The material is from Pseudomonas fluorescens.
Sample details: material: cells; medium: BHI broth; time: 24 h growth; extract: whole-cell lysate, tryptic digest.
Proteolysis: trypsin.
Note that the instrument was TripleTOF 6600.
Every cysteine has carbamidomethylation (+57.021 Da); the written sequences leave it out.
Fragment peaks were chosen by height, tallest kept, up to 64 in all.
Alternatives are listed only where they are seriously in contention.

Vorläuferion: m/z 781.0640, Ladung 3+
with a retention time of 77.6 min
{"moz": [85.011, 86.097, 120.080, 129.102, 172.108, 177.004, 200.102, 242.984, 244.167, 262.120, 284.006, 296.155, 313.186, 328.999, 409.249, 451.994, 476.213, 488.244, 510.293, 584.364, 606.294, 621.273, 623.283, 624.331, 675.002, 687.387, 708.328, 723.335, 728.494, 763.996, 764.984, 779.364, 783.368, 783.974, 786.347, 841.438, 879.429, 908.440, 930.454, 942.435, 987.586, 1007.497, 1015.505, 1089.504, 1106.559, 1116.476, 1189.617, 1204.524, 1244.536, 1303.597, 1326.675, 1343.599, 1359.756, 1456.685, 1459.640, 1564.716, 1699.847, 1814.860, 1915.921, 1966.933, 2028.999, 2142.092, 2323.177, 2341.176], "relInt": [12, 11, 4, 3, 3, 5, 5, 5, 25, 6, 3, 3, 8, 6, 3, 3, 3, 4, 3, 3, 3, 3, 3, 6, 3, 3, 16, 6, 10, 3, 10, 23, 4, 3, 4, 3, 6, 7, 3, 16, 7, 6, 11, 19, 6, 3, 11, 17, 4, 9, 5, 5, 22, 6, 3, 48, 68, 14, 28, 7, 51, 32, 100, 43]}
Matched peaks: 244.167 (y2) | 1189.617 (y12) | 1326.675 (y13) | 1699.847 (y16) | 1814.860 (y17) | 1915.921 (y18) | 2028.999 (y19) | 2142.092 (y20) | 200.102 (b2) | 313.186 (b3) | 1015.505 (b9) | 129.102 (y1-H2O) | 296.155 (b3-NH3) | 409.249 (b4-NH3) | 510.293 (b5-NH3) | 624.331 (b6-H2O) | 1966.933 (b19-H2O) | 172.108 (a2) | 2341.176 (p) | 476.213 (int FQEA) | 86.097 (imm. L/I) | 120.080 (imm. F)
Candidate: QAILTDPEFHGGSFQEAGVIPK (fairly high, 90%)
Formula: C106H161N27O33; Theoretical neutral mass: 2340.1750 Da; Mass error: -2.1 ppm; Backbone bonds with an ion: 8 of 21; Organism: Pseudomonas fluorescens; Observed mass: 2340.170 Da; Stretches of unproven order: Q1-A2, P7-F9, G11-I20, P21-K22